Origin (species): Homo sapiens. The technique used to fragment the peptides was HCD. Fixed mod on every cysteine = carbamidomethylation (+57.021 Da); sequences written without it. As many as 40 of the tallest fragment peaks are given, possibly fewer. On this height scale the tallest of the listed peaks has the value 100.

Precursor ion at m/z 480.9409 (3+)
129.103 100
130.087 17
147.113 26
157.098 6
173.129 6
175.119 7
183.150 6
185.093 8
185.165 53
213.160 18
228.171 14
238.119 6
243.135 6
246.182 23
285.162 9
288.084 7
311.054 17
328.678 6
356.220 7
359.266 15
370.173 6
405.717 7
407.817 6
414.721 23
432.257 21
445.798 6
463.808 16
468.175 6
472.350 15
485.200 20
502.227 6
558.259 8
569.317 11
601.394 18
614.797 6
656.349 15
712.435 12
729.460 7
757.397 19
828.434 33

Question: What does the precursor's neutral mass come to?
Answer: 1439.801 Da, i.e. (m/z − 1.00728) × 3.

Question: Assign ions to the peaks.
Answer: 147.113 y1 +K | 246.182 y2 +V | 359.266 y3 +L | 472.350 y4 +L | 601.394 y5 +E | 228.171 b2 +VK | 129.103 y1-H2O | 130.087 y1-NH3 | 356.220 int. ELL | 370.173 int. PSAN | 485.200 int. PSAND

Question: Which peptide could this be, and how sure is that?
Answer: VKPSANDQELLVK (confidence 0.99)

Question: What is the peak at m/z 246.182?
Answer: The identity of the m/z 246.182 peak is y2: the last 2 residues (VK), charge 1+.

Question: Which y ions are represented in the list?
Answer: y1, y2, y3, y4 and y5.

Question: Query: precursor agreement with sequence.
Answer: Error +1.7 ppm vs. calculated m/z 480.9401.